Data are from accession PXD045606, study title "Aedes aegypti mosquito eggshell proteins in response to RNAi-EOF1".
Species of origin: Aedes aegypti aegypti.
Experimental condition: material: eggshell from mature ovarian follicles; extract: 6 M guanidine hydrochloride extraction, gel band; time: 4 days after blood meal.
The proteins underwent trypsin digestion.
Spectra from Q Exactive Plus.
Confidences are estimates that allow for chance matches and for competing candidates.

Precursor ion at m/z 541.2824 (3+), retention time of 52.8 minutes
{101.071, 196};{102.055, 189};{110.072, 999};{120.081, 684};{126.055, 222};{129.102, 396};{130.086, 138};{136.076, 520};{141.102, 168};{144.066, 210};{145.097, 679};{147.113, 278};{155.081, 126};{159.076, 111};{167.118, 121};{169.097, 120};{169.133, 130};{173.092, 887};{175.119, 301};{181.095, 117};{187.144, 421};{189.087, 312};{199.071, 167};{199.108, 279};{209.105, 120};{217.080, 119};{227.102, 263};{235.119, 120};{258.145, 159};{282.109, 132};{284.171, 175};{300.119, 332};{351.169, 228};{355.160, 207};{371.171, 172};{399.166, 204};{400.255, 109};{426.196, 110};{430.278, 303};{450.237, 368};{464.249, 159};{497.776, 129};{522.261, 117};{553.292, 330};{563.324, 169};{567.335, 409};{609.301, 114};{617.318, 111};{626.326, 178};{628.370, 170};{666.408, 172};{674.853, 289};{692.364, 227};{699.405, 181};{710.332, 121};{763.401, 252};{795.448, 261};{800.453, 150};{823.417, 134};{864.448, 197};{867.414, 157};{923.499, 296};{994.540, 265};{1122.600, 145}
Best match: TATPEQAQEVHAALR - 99%
Modified residues: none
Cleavages seen: 11 of 14
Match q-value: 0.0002
Protein match: Triosephosphate isomerase (AaeL_AAEL002542, A0A1S4F297)
Species: Aedes aegypti
Order not fixed by the main ion series: T1-A2, A12-L14
Fragment annotation:
{101.071, 196} <imm Q>;{102.055, 189} <imm E>;{110.072, 999} <imm H>;{120.081, 684} <unassigned>;{126.055, 222} <unassigned>;{129.102, 396} <unassigned>;{130.086, 138} <unassigned>;{136.076, 520} <unassigned>;{141.102, 168} <unassigned>;{144.066, 210} <unassigned>;{145.097, 679} <a2>;{147.113, 278} <unassigned>;{155.081, 126} <b2-H2O>;{159.076, 111} <unassigned>;{167.118, 121} <unassigned>;{169.097, 120} <unassigned>;{169.133, 130} <unassigned>;{173.092, 887} <b2>;{175.119, 301} <y1>;{181.095, 117} <unassigned>;{187.144, 421} <unassigned>;{189.087, 312} <unassigned>;{199.071, 167} <unassigned>;{199.108, 279} <unassigned>;{209.105, 120} <unassigned>;{217.080, 119} <unassigned>;{227.102, 263} <unassigned>;{235.119, 120} <unassigned>;{258.145, 159} <unassigned>;{282.109, 132} <unassigned>;{284.171, 175} <y5^2>;{300.119, 332} <unassigned>;{351.169, 228} <unassigned>;{355.160, 207} <int. PEQ>;{371.171, 172} <unassigned>;{399.166, 204} <unassigned>;{400.255, 109} <unassigned>;{426.196, 110} <int. PEQA>;{430.278, 303} <y4>;{450.237, 368} <y12^3>;{464.249, 159} <unassigned>;{497.776, 129} <y9^2>;{522.261, 117} <unassigned>;{553.292, 330} <y10-NH3^2>;{563.324, 169} <unassigned>;{567.335, 409} <y5>;{609.301, 114} <unassigned>;{617.318, 111} <y11-H2O^2>;{626.326, 178} <y11^2>;{628.370, 170} <unassigned>;{666.408, 172} <y6>;{674.853, 289} <y12^2>;{692.364, 227} <unassigned>;{699.405, 181} <unassigned>;{710.332, 121} <unassigned>;{763.401, 252} <unassigned>;{795.448, 261} <y7>;{800.453, 150} <unassigned>;{823.417, 134} <unassigned>;{864.448, 197} <unassigned>;{867.414, 157} <unassigned>;{923.499, 296} <y8>;{994.540, 265} <y9>;{1122.600, 145} <y10>